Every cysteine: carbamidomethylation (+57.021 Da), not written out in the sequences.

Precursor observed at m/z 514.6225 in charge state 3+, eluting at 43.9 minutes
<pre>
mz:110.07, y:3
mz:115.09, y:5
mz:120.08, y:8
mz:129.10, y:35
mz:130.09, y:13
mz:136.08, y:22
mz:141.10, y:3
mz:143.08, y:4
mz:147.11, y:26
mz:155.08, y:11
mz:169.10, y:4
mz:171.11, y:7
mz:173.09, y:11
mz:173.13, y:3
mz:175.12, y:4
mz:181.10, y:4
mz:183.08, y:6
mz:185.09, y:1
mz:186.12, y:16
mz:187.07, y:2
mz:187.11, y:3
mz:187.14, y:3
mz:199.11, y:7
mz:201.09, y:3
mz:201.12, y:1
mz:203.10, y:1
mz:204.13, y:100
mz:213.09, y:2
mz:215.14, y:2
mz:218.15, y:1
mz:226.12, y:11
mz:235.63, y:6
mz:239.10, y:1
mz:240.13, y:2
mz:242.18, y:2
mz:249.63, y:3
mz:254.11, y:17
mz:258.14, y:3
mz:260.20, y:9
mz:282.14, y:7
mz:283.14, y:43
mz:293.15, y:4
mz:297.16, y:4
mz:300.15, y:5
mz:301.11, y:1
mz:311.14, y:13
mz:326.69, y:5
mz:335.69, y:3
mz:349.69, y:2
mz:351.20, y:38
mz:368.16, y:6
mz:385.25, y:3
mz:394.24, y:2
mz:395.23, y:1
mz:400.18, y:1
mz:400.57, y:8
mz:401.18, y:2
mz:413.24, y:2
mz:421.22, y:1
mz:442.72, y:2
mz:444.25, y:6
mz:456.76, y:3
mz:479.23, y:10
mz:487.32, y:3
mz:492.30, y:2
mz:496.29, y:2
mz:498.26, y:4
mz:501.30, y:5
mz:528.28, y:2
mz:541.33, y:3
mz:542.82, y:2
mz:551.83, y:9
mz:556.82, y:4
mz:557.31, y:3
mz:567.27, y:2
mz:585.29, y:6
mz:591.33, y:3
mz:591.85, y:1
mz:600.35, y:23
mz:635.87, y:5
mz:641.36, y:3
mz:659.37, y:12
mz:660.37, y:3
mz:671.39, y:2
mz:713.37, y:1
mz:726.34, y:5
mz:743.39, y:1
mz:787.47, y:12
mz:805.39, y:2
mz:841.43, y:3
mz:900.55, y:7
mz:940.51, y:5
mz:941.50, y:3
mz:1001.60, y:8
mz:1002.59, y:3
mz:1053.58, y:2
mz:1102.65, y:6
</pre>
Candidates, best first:
* EAAAPTTLKGDQVLK - 99%
PTMs: none; Error: -0.3 ppm; Cleavages seen: 12 of 14; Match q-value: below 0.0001; Taxon: Solanum lycopersicum
Explained peaks:
y1 147.11
y2 260.20
y4 487.32
y6 659.37
y7 787.47
y7 2+ 394.24
y8 900.55
y9 1001.60
y9 2+ 501.30
y10 1102.65
y10 2+ 551.83
y11 2+ 600.35
y12 2+ 635.87
y13 2+ 671.39
b2 201.09
b10 940.51
b11 2+ 528.28
y1-H2O 129.10
y1-NH3 130.09
y2-H2O 242.18
y6-H2O 641.36
y9-H2O 2+ 492.30
y10-H2O 2+ 542.82
y11-NH3 2+ 591.85
b2-H2O 183.08
b3-H2O 254.11
a2 173.09
int. AAP 240.13
int. PTT-H2O 282.14
int. PTT 300.15
int. GDQ 301.11
int. GDQV 400.18

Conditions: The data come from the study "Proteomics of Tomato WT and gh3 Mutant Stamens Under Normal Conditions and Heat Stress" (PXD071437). Taxonomy: Solanum lycopersicum. Stamens ground, lysed in SDT buffer, FASP tryptic digestion, nano-UPLC coupled to Q Exactive Plus orbitrap mass spectrometer. The sample: strain: Micro-Tom; material: stamens from 10 mm floral buds. The proteins underwent trypsin digestion.